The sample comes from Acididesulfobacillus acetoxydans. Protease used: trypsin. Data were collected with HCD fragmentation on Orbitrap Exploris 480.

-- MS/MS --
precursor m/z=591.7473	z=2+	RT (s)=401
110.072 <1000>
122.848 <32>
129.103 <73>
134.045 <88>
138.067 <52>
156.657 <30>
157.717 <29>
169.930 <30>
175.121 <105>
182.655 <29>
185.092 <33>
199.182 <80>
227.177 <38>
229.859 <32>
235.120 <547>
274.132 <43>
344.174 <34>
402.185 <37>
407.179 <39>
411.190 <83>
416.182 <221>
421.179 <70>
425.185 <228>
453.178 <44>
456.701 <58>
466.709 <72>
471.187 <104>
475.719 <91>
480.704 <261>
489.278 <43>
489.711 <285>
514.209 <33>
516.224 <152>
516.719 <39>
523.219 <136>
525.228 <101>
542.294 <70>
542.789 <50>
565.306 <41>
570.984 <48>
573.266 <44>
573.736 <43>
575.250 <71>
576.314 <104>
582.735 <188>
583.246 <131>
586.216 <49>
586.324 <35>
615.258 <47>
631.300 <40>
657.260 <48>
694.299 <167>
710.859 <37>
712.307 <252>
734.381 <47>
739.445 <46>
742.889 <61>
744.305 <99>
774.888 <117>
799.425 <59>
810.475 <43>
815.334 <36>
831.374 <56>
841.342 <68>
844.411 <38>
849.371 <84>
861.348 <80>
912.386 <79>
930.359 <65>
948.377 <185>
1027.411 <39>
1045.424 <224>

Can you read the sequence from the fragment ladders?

The 2+ precursor at m/z 591.7473 corresponds to a neutral mass of 1181.480 Da.

Reading from the C-terminal end, the y series starts at water plus a proton (19.018):
y1 134.045: +115.027 = D
y? 471.187: +337.142 = an unassigned stretch
y? 586.216: +115.029 = D
y? 657.260: +71.044 = A
y? 861.348: +204.088 = possibly F + G
y? 948.377: +87.029 = S
y? 1045.424: +97.047 = P
Going from the last y ion to the whole peptide (MH+): 137.06 = H

b series, read from the N-terminus, starting from a proton (1.007):
b2 235.120: +234.113 = possibly A + Y, or F + S, or H + P
b? 712.307: +477.187 = an unassigned stretch
b? 849.371: +137.064 = H
Last b ion to MH+ minus water: 315.11 = possibly E + W

Across the two ladders, b 849.371 to the complement of y 134.045: 200.08 = possibly A + E, or C + P

Putting the steps together: HPS<204.088>ADH<200.08>D. This is not a full sequence.

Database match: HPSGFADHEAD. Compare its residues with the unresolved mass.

204.088 = GF (calculated 204.090)
200.08 = EA (calculated 200.080)
Peptide mass: 1181.474 Da (calculated).

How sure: 0.99
Annotated peaks: 110.072 -> Imm-H; 134.045 -> y1; 185.092 -> internal PS; 235.120 -> b2; 416.182 -> b8-H2O 2+; 425.185 -> b8 2+; 453.178 -> y4-H2O; 471.187 -> y4; 480.704 -> b9-H2O 2+; 489.711 -> b9 2+; 514.209 -> y10-H2O 2+; 516.224 -> b10-H2O 2+; 523.219 -> y10 2+; 525.228 -> b10 2+; 575.250 -> internal PSGFAD; 582.735 -> precursor-H2O 2+; 586.216 -> y5; 657.260 -> y6; 694.299 -> b7-H2O; 712.307 -> b7; 849.371 -> b8; 861.348 -> y8; 930.359 -> y9-H2O; 948.377 -> y9; 1027.411 -> y10-H2O; 1045.424 -> y10